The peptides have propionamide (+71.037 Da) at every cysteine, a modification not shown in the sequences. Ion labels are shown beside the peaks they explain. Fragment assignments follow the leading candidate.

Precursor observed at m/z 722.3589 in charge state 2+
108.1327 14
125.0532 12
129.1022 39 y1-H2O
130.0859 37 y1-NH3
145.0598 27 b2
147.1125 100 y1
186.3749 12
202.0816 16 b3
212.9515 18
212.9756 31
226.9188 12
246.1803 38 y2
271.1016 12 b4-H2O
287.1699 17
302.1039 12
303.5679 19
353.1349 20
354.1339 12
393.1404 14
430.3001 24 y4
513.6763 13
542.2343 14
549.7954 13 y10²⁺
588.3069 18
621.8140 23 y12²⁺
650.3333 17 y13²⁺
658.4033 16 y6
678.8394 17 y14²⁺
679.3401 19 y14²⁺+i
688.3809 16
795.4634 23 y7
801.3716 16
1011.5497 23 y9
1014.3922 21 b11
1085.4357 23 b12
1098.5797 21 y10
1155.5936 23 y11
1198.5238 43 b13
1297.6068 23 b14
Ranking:
- SGGSGSSEHLDALVK [99%]
Molecular formula: C59H98N18O24
Mass error: +2.2 ppm
Measured neutral mass: 1442.703 Da
Residues the ladder does not order: S7-E8, L10-D11

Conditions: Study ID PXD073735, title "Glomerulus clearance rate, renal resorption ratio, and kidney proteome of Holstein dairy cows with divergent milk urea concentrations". The biological material was derived from Bos taurus. Recorded for this sample: strain: German Holstein; material: kidney cortex and medulla; medium: total mixed ration, 15% crude protein. Enzymatic digestion was performed using trypsin. MS used: Q Exactive HF.